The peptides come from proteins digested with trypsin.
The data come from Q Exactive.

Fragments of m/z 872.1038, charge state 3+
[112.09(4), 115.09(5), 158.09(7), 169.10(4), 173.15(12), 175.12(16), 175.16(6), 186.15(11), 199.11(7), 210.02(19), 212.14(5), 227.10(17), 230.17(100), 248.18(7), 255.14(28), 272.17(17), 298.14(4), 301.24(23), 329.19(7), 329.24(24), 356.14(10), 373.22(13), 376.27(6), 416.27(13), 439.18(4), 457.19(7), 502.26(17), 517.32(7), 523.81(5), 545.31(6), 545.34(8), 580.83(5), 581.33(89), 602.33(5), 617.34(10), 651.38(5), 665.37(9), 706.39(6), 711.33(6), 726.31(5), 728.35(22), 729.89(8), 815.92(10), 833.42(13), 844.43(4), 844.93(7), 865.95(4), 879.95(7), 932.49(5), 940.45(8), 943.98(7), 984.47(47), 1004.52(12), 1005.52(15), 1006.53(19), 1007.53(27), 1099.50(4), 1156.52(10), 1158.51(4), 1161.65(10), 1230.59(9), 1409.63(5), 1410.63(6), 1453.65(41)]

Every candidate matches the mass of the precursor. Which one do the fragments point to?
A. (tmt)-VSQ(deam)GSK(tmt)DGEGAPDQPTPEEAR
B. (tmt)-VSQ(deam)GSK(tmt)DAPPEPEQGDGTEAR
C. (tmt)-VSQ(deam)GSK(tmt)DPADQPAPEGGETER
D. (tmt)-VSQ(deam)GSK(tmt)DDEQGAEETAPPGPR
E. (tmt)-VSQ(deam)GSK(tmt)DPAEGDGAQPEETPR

E. Series b and y, matched ions: 11 for A, 10 for B, 10 for C, 11 for D and 22 for E.

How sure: 99%
Interpreted peaks:
immonium R-NH3 112.09
y1-NH3 158.09
int(PA) 169.10
y1 175.12
int(TP) 199.11
int(PE) 227.10
intact tag 230.17
y2-NH3 255.14
y2 272.17
int(PAE) 298.14
a1 301.24
b1 329.24
int(PEE) 356.14
y3 373.22
b2 416.27
int(PEET) 457.19
y4 502.26
a3 517.32
b6 2+ 523.81
b3 545.31
b7 2+ 581.33
b4 602.33
int(GSK(tmt)D) 617.34
b9 2+ 665.37
y6-NH3 711.33
y6 728.35
b10 2+ 729.89
b12 2+ 815.92
b13 2+ 844.43
b13 2+ 13C 844.93
b14 2+ 879.95
b15 2+ 943.98
y9 984.47
y10 1099.50
y11 1156.52
b7 1161.65
y14 1453.65